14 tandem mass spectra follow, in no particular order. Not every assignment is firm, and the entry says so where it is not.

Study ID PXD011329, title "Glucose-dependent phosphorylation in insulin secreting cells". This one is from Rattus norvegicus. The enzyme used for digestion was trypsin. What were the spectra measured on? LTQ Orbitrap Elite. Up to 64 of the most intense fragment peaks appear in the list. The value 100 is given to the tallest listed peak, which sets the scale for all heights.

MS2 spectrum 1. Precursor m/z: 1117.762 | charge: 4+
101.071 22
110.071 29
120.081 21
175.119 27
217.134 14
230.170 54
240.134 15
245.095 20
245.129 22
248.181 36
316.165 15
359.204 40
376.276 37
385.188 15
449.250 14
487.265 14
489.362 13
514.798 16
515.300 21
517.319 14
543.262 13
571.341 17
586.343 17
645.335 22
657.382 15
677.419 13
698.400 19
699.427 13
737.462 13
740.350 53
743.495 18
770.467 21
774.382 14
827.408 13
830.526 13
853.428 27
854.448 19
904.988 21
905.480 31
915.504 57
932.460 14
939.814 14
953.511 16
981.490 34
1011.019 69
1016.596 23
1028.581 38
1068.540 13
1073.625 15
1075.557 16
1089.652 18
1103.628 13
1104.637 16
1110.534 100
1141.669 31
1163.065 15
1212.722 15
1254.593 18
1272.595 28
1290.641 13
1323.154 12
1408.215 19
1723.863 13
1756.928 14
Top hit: (tmt)-MYTDIQEPM(ox)LNAAQEQFGGNPFASLVSS(ph)PSSAEGTQPSR (60%); alternatively (tmt)-MYTDIQEPM(ox)LNAAQEQFGGNPFASLVS(ph)SPSSAEGTQPSR (15%); alternatively (tmt)-MYTDIQEPM(ox)LNAAQEQFGGNPFASLVSSPS(ph)SAEGTQPSR (10%)
Taxon: Rattus norvegicus
Peak labels for the leading candidate: 101.071 is imm Q; 120.081 is imm F; 175.119 is y1; 230.170 is cleaved tag; 245.129 is y2-NH3; 316.165 is internal PFA; 359.204 is y3; 487.265 is y4; 543.262 is internal PM(ox)LNA; 645.335 is y6; 740.350 is b4; 774.382 is y7; 827.408 is y8-H2O; 853.428 is b5; 932.460 is y9; 981.490 is b6; 1110.534 is b7; 1272.595 is y13-H3PO4

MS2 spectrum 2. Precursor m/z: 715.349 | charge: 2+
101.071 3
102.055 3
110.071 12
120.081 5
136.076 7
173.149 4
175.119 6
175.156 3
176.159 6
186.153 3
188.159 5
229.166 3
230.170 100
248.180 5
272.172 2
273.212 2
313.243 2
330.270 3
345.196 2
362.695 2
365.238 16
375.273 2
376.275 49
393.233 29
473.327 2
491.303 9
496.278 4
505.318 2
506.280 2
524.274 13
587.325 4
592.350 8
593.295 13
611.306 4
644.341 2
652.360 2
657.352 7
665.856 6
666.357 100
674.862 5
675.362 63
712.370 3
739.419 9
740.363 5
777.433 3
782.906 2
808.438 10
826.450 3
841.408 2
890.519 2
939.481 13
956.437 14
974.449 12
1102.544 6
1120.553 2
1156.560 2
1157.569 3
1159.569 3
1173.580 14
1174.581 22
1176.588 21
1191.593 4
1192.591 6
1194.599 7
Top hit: (tmt)-YMS(ph)FTDK(tmt) (99%)
Mods: a TMT 6/10/11-plex tag on the N-terminus, phosphorylation on S3 and a TMT 6/10/11-plex tag on K7; Taxon: Rattus norvegicus; Residues whose order the peaks leave open: none
Peak labels: 120.081 is imm F; 136.076 is imm Y; 230.170 is cleaved tag; 365.238 is a1; 376.275 is y1; 393.233 is b1; 491.303 is y2; 496.278 is a2; 524.274 is b2; 592.350 is y3; 593.295 is b3-H3PO4; 666.357 is precursor-H3PO4++; 739.419 is y4; 740.363 is b4-H3PO4; 808.438 is y5-H3PO4; 841.408 is b5-H3PO4; 939.481 is y6-H3PO4; 956.437 is b6-H3PO4

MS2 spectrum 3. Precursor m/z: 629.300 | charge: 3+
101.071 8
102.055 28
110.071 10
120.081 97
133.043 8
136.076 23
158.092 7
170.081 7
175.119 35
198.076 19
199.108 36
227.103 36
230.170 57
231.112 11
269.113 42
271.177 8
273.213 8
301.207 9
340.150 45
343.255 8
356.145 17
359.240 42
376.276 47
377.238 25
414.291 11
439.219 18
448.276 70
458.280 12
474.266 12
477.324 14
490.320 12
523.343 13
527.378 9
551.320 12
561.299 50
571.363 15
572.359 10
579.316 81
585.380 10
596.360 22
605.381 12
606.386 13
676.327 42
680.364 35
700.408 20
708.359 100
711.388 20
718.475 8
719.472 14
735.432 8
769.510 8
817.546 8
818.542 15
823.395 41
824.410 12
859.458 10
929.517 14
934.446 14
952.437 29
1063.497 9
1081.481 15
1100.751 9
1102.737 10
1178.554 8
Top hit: (tmt)-FAMEPEEFDSDALR (99%)
Mods: a TMT 6/10/11-plex tag on the N-terminus; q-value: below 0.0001; Taxon: Rattus norvegicus; Residues whose order the peaks leave open: A12-L13
Peak labels: 102.055 is imm E; 120.081 is imm F; 158.092 is y1-NH3; 175.119 is y1; 199.108 is internal EP-CO; 227.103 is internal EP; 230.170 is cleaved tag; 271.177 is y2-NH3; 356.145 is internal EPE; 359.240 is y3; 377.238 is b1; 448.276 is b2; 474.266 is y4; 551.320 is a3; 561.299 is y5; 579.316 is b3; 676.327 is y6; 680.364 is a4; 708.359 is b4; 823.395 is y7; 934.446 is b6; 952.437 is y8; 1063.497 is b7; 1081.481 is y9

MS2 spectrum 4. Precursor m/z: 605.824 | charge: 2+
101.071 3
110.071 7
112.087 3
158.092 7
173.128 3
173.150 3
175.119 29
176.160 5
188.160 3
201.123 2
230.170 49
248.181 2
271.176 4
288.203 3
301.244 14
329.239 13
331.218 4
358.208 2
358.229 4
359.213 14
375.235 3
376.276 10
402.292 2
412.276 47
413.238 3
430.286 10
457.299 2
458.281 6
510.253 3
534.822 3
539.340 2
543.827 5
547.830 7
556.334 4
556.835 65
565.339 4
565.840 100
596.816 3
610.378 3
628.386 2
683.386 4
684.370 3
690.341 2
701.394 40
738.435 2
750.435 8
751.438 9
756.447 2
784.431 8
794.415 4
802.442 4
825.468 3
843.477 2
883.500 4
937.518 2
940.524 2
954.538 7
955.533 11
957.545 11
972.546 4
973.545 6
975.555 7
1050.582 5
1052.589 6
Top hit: (tmt)-VT(ph)PTQSLR (99%)
Mods: a TMT 6/10/11-plex tag on the N-terminus and phosphorylation on T2; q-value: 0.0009; Residues whose order the peaks leave open: P3-Q5
Peak labels: 101.071 is imm Q; 112.087 is imm R-NH3; 158.092 is y1-NH3; 173.128 is internal SL-CO; 175.119 is y1; 201.123 is internal SL; 230.170 is cleaved tag; 271.176 is y2-NH3; 288.203 is y2; 301.244 is a1; 329.239 is b1; 358.208 is y3-NH3; 375.235 is y3; 412.276 is b2-H3PO4; 510.253 is b2; 556.835 is precursor-H3PO4++; 596.816 is precursor-H2O++; 610.378 is b4-H3PO4; 683.386 is y6-H2O; 684.370 is y6-NH3; 690.341 is b4-H2O; 701.394 is y6; 738.435 is b5-H3PO4; 784.431 is y7-H3PO4; 825.468 is b6-H3PO4

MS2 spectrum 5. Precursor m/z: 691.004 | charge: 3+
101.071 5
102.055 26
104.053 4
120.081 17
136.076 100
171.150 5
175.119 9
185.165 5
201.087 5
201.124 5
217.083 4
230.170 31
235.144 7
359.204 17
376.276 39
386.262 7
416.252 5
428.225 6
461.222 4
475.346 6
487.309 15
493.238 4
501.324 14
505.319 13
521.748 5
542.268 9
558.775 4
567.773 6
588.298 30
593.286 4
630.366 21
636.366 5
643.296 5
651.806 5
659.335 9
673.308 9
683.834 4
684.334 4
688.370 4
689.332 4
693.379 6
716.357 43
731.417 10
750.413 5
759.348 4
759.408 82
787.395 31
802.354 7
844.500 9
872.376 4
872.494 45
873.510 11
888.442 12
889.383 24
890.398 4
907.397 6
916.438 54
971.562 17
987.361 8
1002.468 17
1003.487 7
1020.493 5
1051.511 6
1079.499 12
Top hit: (tmt)-TGLEELVLSEMNS(ph)PSR (98%)
Mods: a TMT 6/10/11-plex tag on the N-terminus and phosphorylation on S13; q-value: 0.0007; Taxon: Rattus norvegicus; Residues whose order the peaks leave open: T1-L3, S9-S13, P14-S15
Peak labels: 102.055 is imm E; 104.053 is imm M; 175.119 is y1; 230.170 is cleaved tag; 359.204 is y3; 428.225 is y4-H3PO4; 501.324 is b3; 542.268 is y5-H3PO4; 630.366 is b4; 673.308 is y6-H3PO4; 731.417 is a5; 759.408 is b5; 802.354 is y7-H3PO4; 844.500 is a6; 872.494 is b6; 889.383 is y8-H3PO4; 971.562 is b7; 987.361 is y8; 1002.468 is y9-H3PO4

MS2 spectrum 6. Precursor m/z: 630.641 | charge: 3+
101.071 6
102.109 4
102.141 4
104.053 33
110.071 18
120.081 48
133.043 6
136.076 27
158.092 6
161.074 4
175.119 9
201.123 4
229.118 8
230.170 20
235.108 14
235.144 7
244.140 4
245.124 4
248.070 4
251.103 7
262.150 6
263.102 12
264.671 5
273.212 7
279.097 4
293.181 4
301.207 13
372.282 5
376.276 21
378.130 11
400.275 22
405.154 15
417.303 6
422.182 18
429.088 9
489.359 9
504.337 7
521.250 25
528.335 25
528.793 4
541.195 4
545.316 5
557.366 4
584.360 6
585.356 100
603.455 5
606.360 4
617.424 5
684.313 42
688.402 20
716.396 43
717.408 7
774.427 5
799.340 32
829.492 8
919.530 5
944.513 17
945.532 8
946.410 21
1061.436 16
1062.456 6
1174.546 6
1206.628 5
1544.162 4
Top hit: (tmt)-AVQGMLDFDYVC(cam)SR (99%)
Mods: a TMT 6/10/11-plex tag on the N-terminus and carbamidomethylation on C12; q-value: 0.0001; Taxon: Rattus norvegicus; Residues whose order the peaks leave open: none
Peak labels: 101.071 is imm Q; 104.053 is imm M; 120.081 is imm F; 133.043 is imm C(cam); 136.076 is imm Y; 158.092 is y1-NH3; 175.119 is y1; 201.123 is internal LD-CO; 229.118 is internal LD; 230.170 is cleaved tag; 235.108 is internal DF-CO; 244.140 is y2-H2O; 245.124 is y2-NH3; 248.070 is internal C(cam)S; 251.103 is internal DY-CO; 262.150 is y2; 263.102 is internal DF; 273.212 is a1; 279.097 is internal DY; 301.207 is b1; 372.282 is a2; 378.130 is internal DFD; 400.275 is b2; 405.154 is y3-NH3; 422.182 is y3; 521.250 is y4; 528.335 is b3; 541.195 is internal DFDY; 585.356 is b4; 684.313 is y5; 688.402 is a5; 716.396 is b5; 799.340 is y6; 944.513 is b7; 946.410 is y7; 1061.436 is y8

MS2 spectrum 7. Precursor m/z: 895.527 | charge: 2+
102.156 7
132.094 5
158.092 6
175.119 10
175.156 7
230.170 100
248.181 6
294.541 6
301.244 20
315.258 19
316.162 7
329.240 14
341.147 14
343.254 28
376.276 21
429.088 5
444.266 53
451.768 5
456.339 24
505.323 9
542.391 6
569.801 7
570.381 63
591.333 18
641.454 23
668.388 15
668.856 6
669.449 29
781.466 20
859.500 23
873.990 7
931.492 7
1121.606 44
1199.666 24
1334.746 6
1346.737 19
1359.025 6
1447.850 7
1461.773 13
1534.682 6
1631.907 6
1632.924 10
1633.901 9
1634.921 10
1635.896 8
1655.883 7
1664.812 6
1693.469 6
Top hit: (tmt)-ILNVPQDLYEK(tmt) (99%)
Mods: a TMT 6/10/11-plex tag on the N-terminus and a TMT 6/10/11-plex tag on K11; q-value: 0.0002; Taxon: Rattus norvegicus; Residues whose order the peaks leave open: P5-D7
Peak labels: 230.170 is cleaved tag; 315.258 is a1; 341.147 is internal PQD; 343.254 is b1; 376.276 is y1; 456.339 is b2; 505.323 is y2; 542.391 is a3; 570.381 is b3; 641.454 is a4; 668.388 is y3; 669.449 is b4; 781.466 is y4; 1121.606 is y7

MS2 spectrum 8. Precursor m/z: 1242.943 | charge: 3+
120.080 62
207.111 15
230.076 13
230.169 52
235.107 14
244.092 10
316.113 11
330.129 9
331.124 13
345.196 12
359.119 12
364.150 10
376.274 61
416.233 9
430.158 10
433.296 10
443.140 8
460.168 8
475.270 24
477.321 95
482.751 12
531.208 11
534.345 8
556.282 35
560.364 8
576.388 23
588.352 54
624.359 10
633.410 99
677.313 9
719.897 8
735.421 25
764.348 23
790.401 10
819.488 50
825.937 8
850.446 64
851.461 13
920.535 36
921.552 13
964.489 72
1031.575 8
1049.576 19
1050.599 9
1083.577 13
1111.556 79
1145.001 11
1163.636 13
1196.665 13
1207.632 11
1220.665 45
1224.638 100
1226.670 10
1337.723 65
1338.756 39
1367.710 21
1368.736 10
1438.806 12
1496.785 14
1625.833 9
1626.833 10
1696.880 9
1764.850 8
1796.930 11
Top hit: (tmt)-SGTIFDNFLITNDEAYAEEFGNETWGVTK(tmt) (99%)
Mods: a TMT 6/10/11-plex tag on the N-terminus and a TMT 6/10/11-plex tag on K29; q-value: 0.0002; Taxon: Rattus norvegicus; Residues whose order the peaks leave open: S1-T3, T11-E19, F20-N22
Peak labels: 120.080 is imm F; 207.111 is internal AY-CO; 230.076 is internal DN; 230.169 is cleaved tag; 235.107 is internal AY; 244.092 is internal NE; 316.113 is internal DEA; 330.129 is internal AEE; 331.124 is internal TND; 359.119 is internal NDE; 364.150 is internal EAY; 376.274 is y1; 430.158 is internal NDEA; 460.168 is internal TNDE; 475.270 is b3; 477.321 is y2; 576.388 is y3; 588.352 is b4; 633.410 is y4; 735.421 is b5; 819.488 is y5; 850.446 is b6; 920.535 is y6; 964.489 is b7; 1031.575 is y7-H2O; 1049.576 is y7; 1111.556 is b8; 1224.638 is b9; 1337.723 is b10; 1367.710 is y10

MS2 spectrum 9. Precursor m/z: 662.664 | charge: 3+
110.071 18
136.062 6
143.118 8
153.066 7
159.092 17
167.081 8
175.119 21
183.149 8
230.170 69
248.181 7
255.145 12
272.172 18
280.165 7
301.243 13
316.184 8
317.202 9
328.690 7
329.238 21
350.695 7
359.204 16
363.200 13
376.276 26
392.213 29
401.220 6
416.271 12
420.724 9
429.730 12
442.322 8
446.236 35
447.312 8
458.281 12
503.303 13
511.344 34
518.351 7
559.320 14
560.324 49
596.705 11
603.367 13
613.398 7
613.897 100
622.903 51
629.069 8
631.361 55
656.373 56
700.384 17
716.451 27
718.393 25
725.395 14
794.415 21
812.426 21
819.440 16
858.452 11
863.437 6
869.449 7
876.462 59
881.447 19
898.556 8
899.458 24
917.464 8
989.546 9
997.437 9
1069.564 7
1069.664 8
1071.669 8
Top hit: (tmt)-SVSGASTGLSSS(ph)PLSSPR (98%)
Mods: a TMT 6/10/11-plex tag on the N-terminus and phosphorylation on S12; Residues whose order the peaks leave open: S10-S12
Peak labels: 175.119 is y1; 230.170 is cleaved tag; 255.145 is y2-NH3; 272.172 is y2; 280.165 is y5++; 317.202 is b1; 328.690 is y6++; 359.204 is y3; 363.200 is y7-H3PO4++; 416.271 is b2; 446.236 is y4; 503.303 is b3; 559.320 is y5; 560.324 is b4; 603.367 is a5; 631.361 is b5; 656.373 is y6; 700.384 is b6-H2O; 718.393 is b6; 725.395 is y7-H3PO4; 812.426 is y8-H3PO4; 819.440 is b7; 858.452 is b8-H2O; 876.462 is b8; 899.458 is y9-H3PO4; 989.546 is b9; 997.437 is y9; 1069.564 is y11-H3PO4

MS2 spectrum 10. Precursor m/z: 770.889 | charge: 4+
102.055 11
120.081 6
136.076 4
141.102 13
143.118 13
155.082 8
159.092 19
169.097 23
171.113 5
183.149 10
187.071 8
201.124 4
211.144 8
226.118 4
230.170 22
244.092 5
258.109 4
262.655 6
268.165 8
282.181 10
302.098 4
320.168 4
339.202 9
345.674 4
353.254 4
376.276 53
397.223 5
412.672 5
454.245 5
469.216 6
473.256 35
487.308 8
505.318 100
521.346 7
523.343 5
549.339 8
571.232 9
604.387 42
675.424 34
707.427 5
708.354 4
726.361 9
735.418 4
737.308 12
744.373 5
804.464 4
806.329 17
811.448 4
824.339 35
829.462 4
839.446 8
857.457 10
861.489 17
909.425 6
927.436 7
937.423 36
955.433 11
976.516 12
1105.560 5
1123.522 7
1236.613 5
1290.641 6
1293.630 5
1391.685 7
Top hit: (tmt)-SSS(ph)PSSLPALGPLWTANEDGEAVEK(tmt) (65%); alternatively (tmt)-SS(ph)SPSSLPALGPLWTANEDGEAVEK(tmt) (25%); alternatively (tmt)-S(ph)SSPSSLPALGPLWTANEDGEAVEK(tmt) (5%)
Taxon: Rattus norvegicus
Peak labels for the leading candidate: 102.055 is imm E; 141.102 is internal PA-CO; 143.118 is internal LG-CO; 155.082 is internal GP; 159.092 is imm W; 169.097 is internal PA; 171.113 is internal LG; 183.149 is internal LP-CO; 187.071 is internal GE; 201.124 is internal SL; 211.144 is internal LP; 230.170 is cleaved tag; 244.092 is internal NE; 258.109 is internal GEA; 268.165 is internal LGP; 282.181 is internal LPA; 302.098 is internal EDG; 339.202 is internal PALG; 376.276 is y1; 397.223 is internal PLW; 454.245 is internal GPLW; 473.256 is b3-H3PO4; 487.308 is y2-H2O; 505.318 is y2; 549.339 is internal PALGPL; 571.232 is b3; 604.387 is y3; 675.424 is y4; 737.308 is b5-H2O; 744.373 is b6-H3PO4; 804.464 is y5; 824.339 is b6-H2O; 857.457 is b7-H3PO4; 861.489 is y6; 927.436 is a7; 937.423 is b7-H2O; 955.433 is b7; 976.516 is y7; 1105.560 is y8; 1123.522 is b9; 1236.613 is b10; 1290.641 is y10; 1293.630 is b11; 1391.685 is y11

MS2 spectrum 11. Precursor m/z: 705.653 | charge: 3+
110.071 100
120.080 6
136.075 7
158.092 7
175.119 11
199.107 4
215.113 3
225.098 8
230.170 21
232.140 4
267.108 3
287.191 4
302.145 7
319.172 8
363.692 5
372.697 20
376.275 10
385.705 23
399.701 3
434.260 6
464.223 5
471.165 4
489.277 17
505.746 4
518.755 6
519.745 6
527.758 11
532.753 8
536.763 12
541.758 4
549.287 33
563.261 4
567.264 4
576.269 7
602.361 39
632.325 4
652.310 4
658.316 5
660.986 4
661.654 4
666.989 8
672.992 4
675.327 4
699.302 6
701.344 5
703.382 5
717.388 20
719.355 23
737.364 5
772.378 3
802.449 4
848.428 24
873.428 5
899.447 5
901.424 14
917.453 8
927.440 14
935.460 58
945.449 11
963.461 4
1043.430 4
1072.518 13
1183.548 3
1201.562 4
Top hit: (tmt)-GFDTS(ph)PEHSMDLGISGR (65%); alternatively (tmt)-GFDT(ph)SPEHSMDLGISGR (30%)
Taxon: Rattus norvegicus
Peak labels for the leading candidate: 110.071 is imm H; 120.080 is imm F; 158.092 is y1-NH3; 175.119 is y1; 215.113 is y2-NH3; 225.098 is internal HS; 230.170 is cleaved tag; 232.140 is y2; 267.108 is internal EH; 287.191 is b1; 302.145 is y3-NH3; 319.172 is y3; 434.260 is b2; 471.165 is internal HSMD; 489.277 is y5; 527.758 is y10-H2O++; 536.763 is y10++; 541.758 is b8-H3PO4++; 549.287 is b3; 602.361 is y6; 632.325 is b4-H2O; 672.992 is precursor-H3PO4+++; 717.388 is y7; 719.355 is b5-H3PO4; 848.428 is y8; 917.453 is y9-H2O; 935.460 is y9; 945.449 is b7-H3PO4; 1043.430 is b7; 1072.518 is y10; 1183.548 is y11-H2O; 1201.562 is y11

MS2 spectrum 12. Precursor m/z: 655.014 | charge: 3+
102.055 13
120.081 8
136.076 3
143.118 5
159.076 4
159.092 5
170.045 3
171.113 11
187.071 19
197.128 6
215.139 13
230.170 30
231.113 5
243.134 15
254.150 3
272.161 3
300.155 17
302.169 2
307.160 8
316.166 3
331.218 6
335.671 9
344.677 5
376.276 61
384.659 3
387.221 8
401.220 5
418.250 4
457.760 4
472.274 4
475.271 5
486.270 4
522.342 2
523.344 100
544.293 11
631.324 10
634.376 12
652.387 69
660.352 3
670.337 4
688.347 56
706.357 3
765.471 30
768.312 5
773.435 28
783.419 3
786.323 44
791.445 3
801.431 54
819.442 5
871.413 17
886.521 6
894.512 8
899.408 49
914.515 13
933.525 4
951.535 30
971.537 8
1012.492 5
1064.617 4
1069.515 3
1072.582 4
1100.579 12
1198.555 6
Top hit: (tmt)-TSGS(ph)SGLLGELEFK(tmt) (90%); alternatively (tmt)-TSGSS(ph)GLLGELEFK(tmt) (10%)
Mods: a TMT 6/10/11-plex tag on the N-terminus, phosphorylation on S4 and a TMT 6/10/11-plex tag on K14; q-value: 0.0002; Residues whose order the peaks leave open: S4-G6
Peak labels for the leading candidate: 102.055 is imm E; 120.081 is imm F; 143.118 is internal GL-CO; 159.076 is internal GE-CO; 171.113 is internal GL; 187.071 is internal GE; 215.139 is internal EL-CO; 230.170 is cleaved tag; 243.134 is internal EL; 300.155 is internal LGE; 331.218 is b1; 376.276 is y1; 418.250 is b2; 475.271 is b3; 523.344 is y2; 544.293 is b4-H3PO4; 631.324 is b5-H3PO4; 634.376 is y3-H2O; 652.387 is y3; 688.347 is b6-H3PO4; 765.471 is y4; 768.312 is b6-H2O; 786.323 is b6; 801.431 is b7-H3PO4; 871.413 is a7; 894.512 is y5; 899.408 is b7; 914.515 is b8-H3PO4; 933.525 is y6-H2O; 951.535 is y6; 971.537 is b9-H3PO4; 1012.492 is b8; 1064.617 is y7; 1069.515 is b9; 1100.579 is b10-H3PO4; 1198.555 is b10

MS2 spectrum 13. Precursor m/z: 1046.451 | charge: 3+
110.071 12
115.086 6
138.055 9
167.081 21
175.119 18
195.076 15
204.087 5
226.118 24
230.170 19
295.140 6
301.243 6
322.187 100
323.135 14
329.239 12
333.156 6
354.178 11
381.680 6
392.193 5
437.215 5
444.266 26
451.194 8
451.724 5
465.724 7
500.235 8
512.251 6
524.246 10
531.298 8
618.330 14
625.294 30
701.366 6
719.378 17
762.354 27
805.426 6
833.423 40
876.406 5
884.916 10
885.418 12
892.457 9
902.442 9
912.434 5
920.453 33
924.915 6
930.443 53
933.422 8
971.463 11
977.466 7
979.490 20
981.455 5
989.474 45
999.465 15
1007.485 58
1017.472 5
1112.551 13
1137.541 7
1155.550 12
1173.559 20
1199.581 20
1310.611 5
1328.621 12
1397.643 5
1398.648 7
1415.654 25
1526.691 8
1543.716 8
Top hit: (tmt)-VDSSTNSSPS(ph)PQQSESLS(ph)PAHTSDFR (98%)
Mods: a TMT 6/10/11-plex tag on the N-terminus, phosphorylation on S10 and phosphorylation on S18; Taxon: Rattus norvegicus; Residues whose order the peaks leave open: P9-S18, P19-A20
Peak labels: 110.071 is imm H; 175.119 is y1; 226.118 is internal PQ; 230.170 is cleaved tag; 301.243 is a1; 322.187 is y2; 329.239 is b1; 354.178 is internal PQQ; 381.680 is y6++; 437.215 is y3; 444.266 is b2; 465.724 is y8++; 500.235 is y9-H3PO4++; 524.246 is y4; 531.298 is b3; 618.330 is b4; 625.294 is y5; 701.366 is b5-H2O; 719.378 is b5; 762.354 is y6; 805.426 is a6; 833.423 is b6; 884.916 is y16-H3PO4++; 885.418 is y16-H3PO4++ iso1; 892.457 is a7; 902.442 is b7-H2O; 912.434 is y8-H2O; 920.453 is b7; 930.443 is y8; 979.490 is a8; 989.474 is b8-H2O; 999.465 is y9-H3PO4; 1007.485 is b8; 1112.551 is y10-H3PO4; 1173.559 is b10-H3PO4; 1199.581 is y11-H3PO4; 1328.621 is y12-H3PO4; 1415.654 is y13-H3PO4; 1543.716 is y14-H3PO4

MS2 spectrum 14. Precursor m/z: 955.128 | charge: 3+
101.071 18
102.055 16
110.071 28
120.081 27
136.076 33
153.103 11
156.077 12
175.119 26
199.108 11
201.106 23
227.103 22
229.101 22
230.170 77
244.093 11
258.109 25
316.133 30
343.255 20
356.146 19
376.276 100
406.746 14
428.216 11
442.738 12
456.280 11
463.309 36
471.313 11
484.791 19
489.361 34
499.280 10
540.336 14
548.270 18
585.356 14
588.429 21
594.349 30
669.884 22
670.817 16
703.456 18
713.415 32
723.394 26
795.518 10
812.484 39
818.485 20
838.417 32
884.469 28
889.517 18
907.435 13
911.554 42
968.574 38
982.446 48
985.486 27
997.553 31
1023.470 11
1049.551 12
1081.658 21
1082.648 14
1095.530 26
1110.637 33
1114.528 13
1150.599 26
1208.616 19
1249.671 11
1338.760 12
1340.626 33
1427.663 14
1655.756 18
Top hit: (tmt)-LQS(ph)TENLLPMSPEEFDEMSK(tmt) (85%); alternatively (tmt)-LQST(ph)ENLLPMSPEEFDEMSK(tmt) (15%)
Mods: a TMT 6/10/11-plex tag on the N-terminus, phosphorylation on S3 and a TMT 6/10/11-plex tag on K20; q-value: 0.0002; Residues whose order the peaks leave open: S3-N6, P9-M10, P12-E13
Peak labels for the leading candidate: 101.071 is imm Q; 102.055 is imm E; 120.081 is imm F; 230.170 is cleaved tag; 316.133 is internal PMS; 343.255 is b1; 356.146 is internal PEE; 376.276 is y1; 463.309 is y2; 471.313 is b2; 540.336 is b3-H3PO4; 594.349 is y3; 670.817 is y9++; 723.394 is y4; 838.417 is y5; 884.469 is b6-H3PO4; 982.446 is b6; 985.486 is y6; 997.553 is b7-H3PO4; 1095.530 is b7; 1110.637 is b8-H3PO4; 1114.528 is y7; 1208.616 is b8; 1340.626 is y9; 1427.663 is y10; 1655.756 is y12